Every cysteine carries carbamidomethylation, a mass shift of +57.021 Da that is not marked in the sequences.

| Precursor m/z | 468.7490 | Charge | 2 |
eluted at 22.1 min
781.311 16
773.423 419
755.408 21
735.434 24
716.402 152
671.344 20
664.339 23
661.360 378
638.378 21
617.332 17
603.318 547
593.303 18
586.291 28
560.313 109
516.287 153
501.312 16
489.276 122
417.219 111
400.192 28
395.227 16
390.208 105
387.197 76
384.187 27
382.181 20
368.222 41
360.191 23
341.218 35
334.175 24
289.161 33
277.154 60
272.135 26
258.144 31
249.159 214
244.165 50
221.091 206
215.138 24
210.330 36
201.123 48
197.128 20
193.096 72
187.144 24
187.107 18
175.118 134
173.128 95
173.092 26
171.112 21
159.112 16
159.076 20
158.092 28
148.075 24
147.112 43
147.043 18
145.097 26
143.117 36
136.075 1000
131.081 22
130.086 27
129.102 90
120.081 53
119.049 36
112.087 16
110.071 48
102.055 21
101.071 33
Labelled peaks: 175.118 -> y1, 289.161 -> y2, 417.219 -> y3, 516.287 -> y4, 603.318 -> y5, 716.402 -> y6, 773.423 -> y7, 221.091 -> b2, 334.175 -> b3, 158.092 -> y1-17, 272.135 -> y2-17, 400.192 -> y3-17, 586.291 -> y5-17, 755.408 -> y7-18, 193.096 -> a2, 143.117 -> internal-GL-28, 159.112 -> internal-SV-28, 171.112 -> internal-GL, 173.128 -> internal-LS-28, 187.107 -> internal-SV, 201.123 -> internal-LS, 258.144 -> internal-GLS, 101.071 -> imm(Q), 112.087 -> imm(R-17), 136.075 -> imm(Y)
Top hit: YGLSVQNR
Chance of being right: 0.99
Elemental formula: C40H65N13O13
Precursor error: +1.0 ppm
Matched intensity: 62%
Cleavages seen: 7 of 7
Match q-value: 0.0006
From protein: Uncharacterized protein LOC116306472 isoform X1 (LOC116306472, A0A6P8J2W0)
Position in protein: 95-102
Precursor neutral mass: 935.483 Da
Likely also present: YLTAVGTGR (2+), giving 277.154 -> b2, 390.208 -> y4, 489.276 -> y5, 560.313 -> y6, 661.360 -> y7

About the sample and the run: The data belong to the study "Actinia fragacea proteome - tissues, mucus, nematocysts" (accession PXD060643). This sample is of Actinia fragacea origin. Experimental condition: extract: SDT buffer protein extract, trypsin digest. Proteolytic enzyme: trypsin. Instrument | Q Exactive HF.